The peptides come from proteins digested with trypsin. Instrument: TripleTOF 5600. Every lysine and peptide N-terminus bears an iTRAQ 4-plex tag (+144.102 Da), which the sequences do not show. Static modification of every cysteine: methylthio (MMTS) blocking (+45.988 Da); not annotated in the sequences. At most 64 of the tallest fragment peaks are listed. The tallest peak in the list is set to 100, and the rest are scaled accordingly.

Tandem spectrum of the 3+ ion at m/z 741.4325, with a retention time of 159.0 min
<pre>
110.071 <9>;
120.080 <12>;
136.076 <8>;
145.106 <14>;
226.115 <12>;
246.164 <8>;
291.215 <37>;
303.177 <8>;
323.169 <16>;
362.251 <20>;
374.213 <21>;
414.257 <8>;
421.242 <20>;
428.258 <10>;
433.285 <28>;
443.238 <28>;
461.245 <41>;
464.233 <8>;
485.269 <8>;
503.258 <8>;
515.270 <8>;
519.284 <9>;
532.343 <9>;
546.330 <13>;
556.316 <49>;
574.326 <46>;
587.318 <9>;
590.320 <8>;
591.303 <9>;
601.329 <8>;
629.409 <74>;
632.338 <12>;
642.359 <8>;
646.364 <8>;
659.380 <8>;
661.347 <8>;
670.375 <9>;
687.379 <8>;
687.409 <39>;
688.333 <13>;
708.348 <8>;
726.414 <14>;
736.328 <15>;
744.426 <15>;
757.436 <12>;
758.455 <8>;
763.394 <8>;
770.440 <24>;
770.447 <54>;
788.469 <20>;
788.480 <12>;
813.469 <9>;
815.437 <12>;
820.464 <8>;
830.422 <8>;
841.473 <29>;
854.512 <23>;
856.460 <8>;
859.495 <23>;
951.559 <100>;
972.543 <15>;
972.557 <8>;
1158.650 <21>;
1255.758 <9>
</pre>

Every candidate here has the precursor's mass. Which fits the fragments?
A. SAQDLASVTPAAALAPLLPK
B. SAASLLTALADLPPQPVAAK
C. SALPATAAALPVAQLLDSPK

SAASLLTALADLPPQPVAAK, option B.

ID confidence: firm
Marked peaks:
y1	291.22
b2	303.18
internal-PPQ	323.17
y2	362.25
b3	374.21
y3	433.29
b4-18	443.24
b4	461.25
a5	546.33
b5-18	556.32
b5	574.33
y5	629.41
b6	687.41
b7-18	770.45
b7	788.47
b8-18	841.47
y7	854.51
b8	859.50
y8	951.56
b11	1158.65